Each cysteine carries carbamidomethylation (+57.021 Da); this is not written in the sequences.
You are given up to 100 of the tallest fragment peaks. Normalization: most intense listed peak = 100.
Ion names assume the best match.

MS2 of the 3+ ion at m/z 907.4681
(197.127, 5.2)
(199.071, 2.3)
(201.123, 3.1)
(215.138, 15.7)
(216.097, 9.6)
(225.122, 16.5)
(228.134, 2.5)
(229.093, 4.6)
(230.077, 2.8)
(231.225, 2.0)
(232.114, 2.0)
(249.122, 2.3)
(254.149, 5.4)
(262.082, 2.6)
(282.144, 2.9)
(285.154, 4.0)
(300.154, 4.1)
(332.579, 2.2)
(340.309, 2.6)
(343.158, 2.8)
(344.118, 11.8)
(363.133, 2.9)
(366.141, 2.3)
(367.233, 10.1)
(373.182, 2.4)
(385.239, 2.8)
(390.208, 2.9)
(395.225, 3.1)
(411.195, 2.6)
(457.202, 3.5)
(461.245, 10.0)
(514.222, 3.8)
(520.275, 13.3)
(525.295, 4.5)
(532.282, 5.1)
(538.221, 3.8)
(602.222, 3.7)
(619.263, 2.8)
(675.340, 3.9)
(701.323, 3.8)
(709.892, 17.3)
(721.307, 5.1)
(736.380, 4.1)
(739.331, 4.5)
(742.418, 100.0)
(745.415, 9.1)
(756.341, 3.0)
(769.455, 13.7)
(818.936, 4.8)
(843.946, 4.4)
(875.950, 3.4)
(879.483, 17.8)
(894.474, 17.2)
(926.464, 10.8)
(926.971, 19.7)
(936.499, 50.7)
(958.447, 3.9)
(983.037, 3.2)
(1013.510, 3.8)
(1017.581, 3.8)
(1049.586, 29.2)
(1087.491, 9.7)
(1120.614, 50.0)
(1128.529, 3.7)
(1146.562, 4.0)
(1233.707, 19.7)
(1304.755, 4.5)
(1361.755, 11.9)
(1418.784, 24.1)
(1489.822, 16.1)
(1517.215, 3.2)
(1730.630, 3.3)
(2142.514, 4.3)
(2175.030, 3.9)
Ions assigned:
- 390.208: y4
- 461.245: y5
- 532.282: y6
- 742.418: y8
- 879.483: y9
- 936.499: y10
- 1049.586: y11
- 525.295: y11++
- 1120.614: y12
- 1233.707: y13
- 1304.755: y14
- 1361.755: y15
- 1418.784: y16
- 709.892: y16++
- 1489.822: y17
- 745.415: y17++
- 818.936: y18++
- 875.950: y19++
- 926.464: y20++
- 983.037: y21++
- 300.154: b3
- 756.341: b7
- 373.182: y4-NH3
- 894.474: y20-CH4SO++
- 225.122: b2-H2O
- 282.144: b3-H2O
- 395.225: b4-H2O
- 739.331: b7-NH3
- 215.138: a2
- 216.097: int(TN)
- 228.134: int(LN)
- 229.093: int(NN)
- 230.077: int(ND)
- 285.154: int(GLN)
- 343.158: int(NDI)
- 344.118: int(NND)
- 363.133: int(TNM[+15.9949])
- 457.202: int(LNND)
- 926.971: y20++ isotope
Proposed peptide: ELGLNNDITNM[+15.9949]AGGAIALGHPLAASGAR (firm, 99%)
Calculated monoisotopic mass: 2719.3712 Da; Mass error: +4.2 ppm; Bond coverage: 18 of 27; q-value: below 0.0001; Residues the ladder does not order: E1-G3, L4-D7, P21-L22, S25-R28

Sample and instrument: The biological material was derived from Mytilus edulis. Sample conditions: material: digestive gland mitochondria; extract: phosphoprotein enrichment; treatment: normoxic control. Digestion protease: trypsin. Mass spectrometer: Q Exactive.